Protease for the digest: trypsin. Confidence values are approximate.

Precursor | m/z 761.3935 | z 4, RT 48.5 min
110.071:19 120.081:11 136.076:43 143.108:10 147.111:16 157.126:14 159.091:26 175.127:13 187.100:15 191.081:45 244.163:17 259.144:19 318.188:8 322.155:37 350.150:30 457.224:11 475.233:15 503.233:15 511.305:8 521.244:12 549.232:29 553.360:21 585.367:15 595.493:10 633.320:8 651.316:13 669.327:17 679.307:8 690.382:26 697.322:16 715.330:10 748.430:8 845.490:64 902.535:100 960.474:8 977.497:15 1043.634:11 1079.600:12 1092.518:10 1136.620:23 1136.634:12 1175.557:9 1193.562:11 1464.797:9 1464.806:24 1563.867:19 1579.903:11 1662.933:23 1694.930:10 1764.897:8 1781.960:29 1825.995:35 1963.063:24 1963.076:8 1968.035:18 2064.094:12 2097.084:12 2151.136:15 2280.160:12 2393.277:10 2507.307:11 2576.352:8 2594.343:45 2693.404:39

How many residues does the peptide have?
Length: 27 residues.

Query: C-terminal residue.
Arginine, written R.

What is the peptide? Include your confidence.
#1 YWVSNLESTHYVVGSAIGPHPYPTLVR: 99%

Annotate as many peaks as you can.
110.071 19 immonium H
120.081 11 none
136.076 43 immonium Y
143.108 10 none
147.111 16 none
157.126 14 none
159.091 26 immonium W
175.127 13 none
187.100 15 none
191.081 45 none
244.163 17 none
259.144 19 none
318.188 8 none
322.155 37 a2
350.150 30 b2
457.224 11 none
475.233 15 none
503.233 15 none
511.305 8 none
521.244 12 none
549.232 29 none
553.360 21 none
585.367 15 y5
595.493 10 none
633.320 8 none
651.316 13 none
669.327 17 none
679.307 8 none
690.382 26 none
697.322 16 none
715.330 10 none
748.430 8 y6
845.490 64 y7
902.535 100 none
960.474 8 none
977.497 15 none
1043.634 11 none
1079.600 12 y9
1092.518 10 none
1136.620 23 y10
1136.634 12 none
1175.557 9 none
1193.562 11 none
1464.797 9 y14
1464.806 24 none
1563.867 19 y15
1579.903 11 none
1662.933 23 y16
1694.930 10 none
1764.897 8 none
1781.960 29 none
1825.995 35 y17
1963.063 24 y18
1963.076 8 none
1968.035 18 none
2064.094 12 y19
2097.084 12 none
2151.136 15 y20
2280.160 12 y21
2393.277 10 y22
2507.307 11 y23
2576.352 8 none
2594.343 45 y24
2693.404 39 y25